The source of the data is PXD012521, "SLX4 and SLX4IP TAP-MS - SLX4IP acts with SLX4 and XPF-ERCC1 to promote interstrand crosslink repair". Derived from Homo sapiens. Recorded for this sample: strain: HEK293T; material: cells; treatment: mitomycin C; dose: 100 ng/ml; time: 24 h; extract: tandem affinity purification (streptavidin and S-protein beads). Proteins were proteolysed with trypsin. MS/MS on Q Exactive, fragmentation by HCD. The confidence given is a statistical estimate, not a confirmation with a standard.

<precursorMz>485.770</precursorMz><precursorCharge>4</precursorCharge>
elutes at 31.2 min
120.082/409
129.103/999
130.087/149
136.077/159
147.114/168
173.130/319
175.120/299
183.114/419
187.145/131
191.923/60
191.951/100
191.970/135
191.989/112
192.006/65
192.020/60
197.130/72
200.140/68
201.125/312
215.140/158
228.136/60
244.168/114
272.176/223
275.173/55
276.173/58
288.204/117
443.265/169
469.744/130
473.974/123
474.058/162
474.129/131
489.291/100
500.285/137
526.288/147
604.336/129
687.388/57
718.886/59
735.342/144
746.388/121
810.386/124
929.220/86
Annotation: 120.082 is imm(F), 129.103 is y1-H2O, 130.087 is y1-NH3, 136.077 is imm(Y), 147.114 is y1, 200.140 is y2-H2O, 201.125 is a2, 275.173 is y3, 443.265 is y5, 469.744 is y9++, 500.285 is y6, 526.288 is y10++, 604.336 is y12++, 718.886 is y14++, 746.388 is y8-CH4SO, 810.386 is y8
Possible sequences:
  EVFKTQGVIKYM(+15.99)GPAGAK 99%
Calculated monoisotopic mass: 1939.0237 Da
Intensity explained: 50%
Protein: DNA mismatch repair protein Msh2 (MSH2, P43246)
Protein positions: 56-73